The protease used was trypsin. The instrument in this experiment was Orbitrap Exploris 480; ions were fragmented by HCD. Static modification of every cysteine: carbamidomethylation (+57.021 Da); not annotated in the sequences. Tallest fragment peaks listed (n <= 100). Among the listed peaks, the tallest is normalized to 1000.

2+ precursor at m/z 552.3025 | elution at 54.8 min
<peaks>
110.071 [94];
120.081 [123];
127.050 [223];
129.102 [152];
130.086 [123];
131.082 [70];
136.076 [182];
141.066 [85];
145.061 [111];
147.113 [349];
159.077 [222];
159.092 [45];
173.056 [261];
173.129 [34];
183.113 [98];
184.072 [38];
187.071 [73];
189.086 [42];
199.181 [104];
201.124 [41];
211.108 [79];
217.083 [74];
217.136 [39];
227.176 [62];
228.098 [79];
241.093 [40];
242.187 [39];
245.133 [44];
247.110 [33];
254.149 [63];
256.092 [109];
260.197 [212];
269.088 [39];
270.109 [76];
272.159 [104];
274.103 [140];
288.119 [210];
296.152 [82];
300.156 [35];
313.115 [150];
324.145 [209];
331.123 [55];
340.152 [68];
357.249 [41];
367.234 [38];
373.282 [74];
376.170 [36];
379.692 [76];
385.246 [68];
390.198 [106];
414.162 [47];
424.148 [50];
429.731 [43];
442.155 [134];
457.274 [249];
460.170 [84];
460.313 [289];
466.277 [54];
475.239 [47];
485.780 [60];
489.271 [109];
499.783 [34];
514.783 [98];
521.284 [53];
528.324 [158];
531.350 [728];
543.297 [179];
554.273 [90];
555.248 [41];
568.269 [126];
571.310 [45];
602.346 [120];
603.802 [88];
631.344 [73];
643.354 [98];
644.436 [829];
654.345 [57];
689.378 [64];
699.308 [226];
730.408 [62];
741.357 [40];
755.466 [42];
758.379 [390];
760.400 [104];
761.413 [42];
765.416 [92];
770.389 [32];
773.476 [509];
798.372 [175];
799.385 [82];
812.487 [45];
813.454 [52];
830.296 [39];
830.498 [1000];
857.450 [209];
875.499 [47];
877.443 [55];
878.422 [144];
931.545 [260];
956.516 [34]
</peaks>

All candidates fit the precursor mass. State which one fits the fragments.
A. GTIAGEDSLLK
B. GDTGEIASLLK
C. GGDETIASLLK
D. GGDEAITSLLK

Which one? B, GDTGEIASLLK. b and y ions that find a matching peak: 7 for A, 14 for B, 7 for C and 4 for D.

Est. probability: 0.99
Matched peaks:
129.102 y(1)-H2O
130.086 y(1)-NH3
131.082 internal-TG-CO
141.066 internal-TG-H2O
145.061 a(2)
147.113 y(1)
159.077 internal-TG
173.056 b(2)
173.129 internal-SL-CO
183.113 internal-SL-H2O
187.071 internal-GE
189.086 internal-DT-CO
199.181 internal-LL-CO
201.124 internal-SL
217.083 internal-DT
227.176 internal-LL
242.187 y(2)-H2O
254.149 internal-IAS-H2O
256.092 b(3)-H2O
260.197 y(2)
270.109 internal-TGE-H2O
272.159 internal-IAS
274.103 b(3)
288.119 internal-TGE
300.156 internal-GEI
313.115 b(4)-H2O
331.123 b(4)
373.282 y(3)
385.246 internal-IASL
442.155 b(5)-H2O
457.274 y(9)-H2O++
460.170 b(5)
460.313 y(4)
466.277 y(9)++
514.783 y(10)-H2O++
531.350 y(5)
543.297 parent-H2O++
644.436 y(6)
755.466 y(7)-H2O
773.476 y(7)
812.487 y(8)-H2O
830.498 y(8)
931.545 y(9)